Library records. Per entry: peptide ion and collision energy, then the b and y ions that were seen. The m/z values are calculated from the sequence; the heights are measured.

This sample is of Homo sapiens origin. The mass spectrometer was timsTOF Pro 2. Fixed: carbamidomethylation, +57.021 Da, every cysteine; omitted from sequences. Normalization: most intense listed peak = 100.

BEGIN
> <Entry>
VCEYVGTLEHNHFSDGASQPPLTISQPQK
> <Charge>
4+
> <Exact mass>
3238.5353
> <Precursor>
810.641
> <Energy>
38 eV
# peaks
260.106 (30.2)(b2) 372.224 (54.4)(y3) 389.149 (43.4)(b3) 500.283 (37.4)(y4) 506.295 (51.9)(y9^2) 552.212 (39.3)(b4) 554.822 (100.0)(y10^2) 587.315 (49.0)(y5) 651.281 (30.2)(b5) 700.399 (30.8)(y6)
793.856 (48.1)(b13^2) 801.446 (58.2)(y7) 837.372 (37.1)(b14^2) 894.886 (44.0)(b15^2) 914.531 (18.2)(y8) 958.915 (55.0)(b17^2) 1002.431 (51.9)(b18^2) 1011.583 (18.6)(y9) 1066.461 (41.2)(b19^2) 1108.636 (28.9)(y10)
1344.672 (4.1)(y25^2)
END

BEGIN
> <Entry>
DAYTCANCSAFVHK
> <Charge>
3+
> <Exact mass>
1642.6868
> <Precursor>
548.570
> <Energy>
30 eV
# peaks
350.135 (55.3)(b3) 481.729 (91.6)(y8^2) 597.263 (51.6)(y10^2) 729.319 (72.6)(y12^2) 848.408 (74.2)(y7) 962.451 (100.0)(y8) 1033.488 (11.6)(y9) 1294.567 (31.6)(y11)
END

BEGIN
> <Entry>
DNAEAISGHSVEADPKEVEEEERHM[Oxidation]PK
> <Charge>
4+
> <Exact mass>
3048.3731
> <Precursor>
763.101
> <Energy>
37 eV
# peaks
230.077 (66.8)(b2) 264.634 (5.3)(y4^2) 430.157 (94.6)(b4) 501.194 (34.2)(b5) 650.304 (100.0)(y10^2) 813.404 (81.8)(y6) 827.399 (96.8)(y13^2) 982.422 (33.2)(b10) 984.952 (69.0)(y16^2) 1034.486 (77.5)(y17^2)
1299.600 (40.6)(y10) 1396.598 (50.2)(b14)
END

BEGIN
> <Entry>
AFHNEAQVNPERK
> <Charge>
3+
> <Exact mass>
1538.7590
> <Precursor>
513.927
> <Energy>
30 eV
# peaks
470.215 (61.1)(b4) 506.236 (90.7)(b9^2) 529.309 (52.8)(y4) 643.352 (100.0)(y5) 661.334 (61.1)(y11^2) 670.294 (58.8)(b6) 697.334 (20.8)(b12^2) 742.421 (50.9)(y6) 798.353 (36.6)(b7)
END

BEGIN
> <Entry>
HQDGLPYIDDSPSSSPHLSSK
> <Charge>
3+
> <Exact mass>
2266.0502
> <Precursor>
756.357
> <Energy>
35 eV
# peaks
266.125 (31.9)(b2) 321.177 (59.3)(y3) 381.152 (42.4)(b3) 406.190 (54.2)(b7^2) 434.261 (34.5)(y4) 513.764 (37.6)(y10^2) 551.257 (48.0)(b5) 571.320 (37.8)(y5) 577.759 (36.7)(b10^2) 621.275 (48.3)(b11^2)
668.373 (24.6)(y6) 672.307 (32.5)(y13^2) 755.405 (25.7)(y7) 811.373 (100.0)(b7) 842.437 (22.3)(y8) 858.907 (20.9)(y16^2) 924.457 (35.3)(b8) 929.469 (41.2)(y9) 973.948 (29.1)(b18^2) 1026.521 (26.8)(y10)
1039.484 (30.5)(b9) 1060.980 (28.8)(b20^2) 1113.553 (22.0)(y11) 1228.580 (37.8)(y12) 1241.543 (11.6)(b11)
END

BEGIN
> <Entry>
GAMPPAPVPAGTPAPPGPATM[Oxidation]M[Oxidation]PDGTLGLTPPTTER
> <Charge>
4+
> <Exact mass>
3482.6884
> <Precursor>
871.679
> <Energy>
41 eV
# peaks
304.162 (55.8)(y2) 350.685 (71.7)(y6^2) 357.159 (28.7)(b4) 506.257 (76.9)(y4) 525.249 (57.0)(b6) 603.310 (86.9)(y5) 700.362 (100.0)(y6) 721.370 (48.2)(b8) 801.396 (73.3)(y15^2) 801.410 (47.0)(y7)
818.423 (43.8)(b9) 874.913 (9.2)(y16^2) 914.494 (58.2)(y8) 971.516 (54.2)(y9) 1009.482 (68.5)(y19^2) 1047.529 (44.6)(b12) 1084.600 (32.3)(y10) 1086.519 (23.9)(y21^2) 1135.046 (63.7)(y22^2) 1215.619 (41.8)(b14)
1242.669 (21.1)(y12) 1312.672 (34.3)(b15) 1454.749 (48.2)(y14)
END

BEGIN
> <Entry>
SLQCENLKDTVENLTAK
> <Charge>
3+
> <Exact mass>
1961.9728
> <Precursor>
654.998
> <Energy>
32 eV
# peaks
319.198 (33.1)(y3) 432.282 (62.8)(y4) 489.213 (67.8)(b4) 544.756 (69.4)(b9^2) 595.280 (59.9)(b10^2) 675.367 (100.0)(y6) 774.436 (41.7)(y7) 817.906 (43.0)(y14^2) 873.422 (5.8)(b15^2) 875.483 (36.0)(y8)
881.936 (100.0)(y15^2) 908.941 (42.1)(b16^2) 938.478 (60.4)(y16^2) 990.510 (31.8)(y9) 1088.504 (59.5)(b9)
END

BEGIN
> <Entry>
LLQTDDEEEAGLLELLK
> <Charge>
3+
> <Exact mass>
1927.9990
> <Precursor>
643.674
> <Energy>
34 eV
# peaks
355.234 (57.4)(b3) 393.260 (100.0)(y7^2) 456.282 (70.3)(b4) 502.324 (59.3)(y4) 571.309 (43.1)(b5) 615.408 (60.3)(y5) 686.336 (63.6)(b6) 728.492 (45.0)(y6) 785.513 (71.8)(y7) 815.378 (52.6)(b7)
856.550 (40.2)(y8) 944.421 (64.6)(b8) 985.593 (65.1)(y9) 1073.463 (23.9)(b9)
END

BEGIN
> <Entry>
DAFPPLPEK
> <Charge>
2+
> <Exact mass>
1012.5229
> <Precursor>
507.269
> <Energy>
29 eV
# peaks
276.155 (25.3)(y2) 373.208 (41.9)(y3) 431.193 (17.3)(b4) 486.292 (16.3)(y4) 583.345 (55.6)(y5) 680.398 (100.0)(y6) 827.466 (28.0)(y7)
END

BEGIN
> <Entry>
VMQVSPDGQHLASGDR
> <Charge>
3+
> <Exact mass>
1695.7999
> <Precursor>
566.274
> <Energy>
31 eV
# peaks
347.167 (41.8)(y3) 359.175 (55.6)(b3) 434.199 (78.8)(y4) 505.237 (27.8)(y5) 528.247 (36.6)(y10^2) 540.251 (26.1)(b10^2) 545.275 (31.4)(b5) 576.773 (97.7)(y11^2) 618.321 (40.8)(y6) 620.289 (100.0)(y12^2)
642.328 (49.0)(b6) 669.823 (36.9)(y13^2) 733.853 (38.2)(y14^2) 755.379 (31.7)(y7) 799.373 (18.6)(y15^2) 814.376 (24.2)(b8) 883.438 (21.2)(y8) 940.460 (36.9)(y9) 1152.539 (29.4)(y11) 1239.571 (41.2)(y12)
END

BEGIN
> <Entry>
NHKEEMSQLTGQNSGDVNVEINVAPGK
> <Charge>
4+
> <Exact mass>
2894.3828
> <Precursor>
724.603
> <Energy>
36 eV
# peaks
301.187 (81.6)(y3) 372.224 (55.6)(y4) 471.293 (85.9)(y5) 492.714 (57.8)(b8^2) 509.247 (35.4)(b4) 520.790 (86.3)(y10^2) 549.256 (50.9)(b9^2) 570.325 (36.5)(y11^2) 585.336 (39.7)(y6) 599.780 (87.7)(b10^2)
628.290 (59.9)(b11^2) 692.320 (46.9)(b12^2) 698.420 (83.7)(y7) 769.330 (35.4)(b6) 792.857 (60.6)(b14^2) 820.916 (50.5)(y16^2) 827.462 (54.2)(y8) 856.362 (38.3)(b7) 878.881 (100.0)(b16^2) 926.531 (55.6)(y9)
984.420 (85.5)(b8) 985.437 (32.5)(b18^2) 1034.971 (33.6)(b19^2) 1040.573 (29.6)(y10) 1097.504 (40.8)(b9) 1099.493 (45.1)(b20^2) 1156.035 (63.5)(b21^2) 1198.552 (25.3)(b10) 1213.056 (51.6)(b22^2) 1398.722 (47.3)(y14)
END

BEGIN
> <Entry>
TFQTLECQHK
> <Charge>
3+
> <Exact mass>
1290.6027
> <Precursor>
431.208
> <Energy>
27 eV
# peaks
249.123 (54.8)(b2) 284.172 (69.7)(y2) 412.230 (100.0)(y3) 572.261 (34.2)(y4) 573.256 (43.4)(b9^2) 701.304 (87.3)(y5) 814.388 (26.8)(y6) 915.435 (47.8)(y7)
END

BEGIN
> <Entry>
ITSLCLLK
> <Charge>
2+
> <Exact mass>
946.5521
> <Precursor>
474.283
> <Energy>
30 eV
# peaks
302.171 (27.2)(b3) 373.281 (12.9)(y3) 415.255 (35.6)(b4) 533.312 (44.9)(y4) 575.286 (44.9)(b5) 646.396 (65.8)(y5) 688.370 (26.2)(b6) 733.428 (61.8)(y6) 834.475 (100.0)(y7)
END